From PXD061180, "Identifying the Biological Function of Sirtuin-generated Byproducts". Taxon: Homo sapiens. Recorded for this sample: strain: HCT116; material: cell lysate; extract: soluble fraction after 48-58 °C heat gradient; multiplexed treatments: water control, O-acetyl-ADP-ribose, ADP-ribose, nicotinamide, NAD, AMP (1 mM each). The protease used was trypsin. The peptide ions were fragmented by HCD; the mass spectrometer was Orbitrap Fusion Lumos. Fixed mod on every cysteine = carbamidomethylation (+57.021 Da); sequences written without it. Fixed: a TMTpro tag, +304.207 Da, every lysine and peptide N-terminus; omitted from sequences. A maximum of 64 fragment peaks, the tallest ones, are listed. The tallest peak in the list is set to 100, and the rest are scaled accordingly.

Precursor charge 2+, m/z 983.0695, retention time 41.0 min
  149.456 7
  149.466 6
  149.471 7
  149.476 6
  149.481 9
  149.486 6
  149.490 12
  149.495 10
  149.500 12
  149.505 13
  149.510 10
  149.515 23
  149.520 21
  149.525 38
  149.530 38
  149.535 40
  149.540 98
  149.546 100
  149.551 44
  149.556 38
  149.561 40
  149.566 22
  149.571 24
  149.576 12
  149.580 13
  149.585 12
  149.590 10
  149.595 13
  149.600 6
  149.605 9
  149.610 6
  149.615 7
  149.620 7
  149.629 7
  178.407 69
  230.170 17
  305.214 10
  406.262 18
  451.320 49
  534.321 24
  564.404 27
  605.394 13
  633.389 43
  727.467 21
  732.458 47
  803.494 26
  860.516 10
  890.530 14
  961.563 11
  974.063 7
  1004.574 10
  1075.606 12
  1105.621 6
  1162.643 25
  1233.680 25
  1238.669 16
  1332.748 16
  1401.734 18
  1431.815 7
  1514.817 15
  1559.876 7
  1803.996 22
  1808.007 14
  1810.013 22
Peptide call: TQVVAGTNYYIK, 99%
PTMs: only the fixed ones
Calculated mass: 1964.1228 Da
Error: +0.8 ppm
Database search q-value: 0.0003
Protein match: Cystatin-A (CSTA, P01040)
Residues: 45-56
Species: Homo sapiens
Order not shown by the fragments: none
Peak assignments: y1 451.320, b4 732.458, b3 633.389, y2 564.404, b5 803.494, y7 1162.643, y8 1233.680, b2 534.321, y3 727.467, b10 1401.734, b1 406.262, y9 1332.748, b9 1238.669, b11 1514.817, y4 890.530, a3 605.394, b8 1075.606, b7 961.563, b6 860.516, y5 1004.574, tag ion 305.214, y11 1559.876, y10 1431.815, p-H2O²⁺ 974.063, y6 1105.621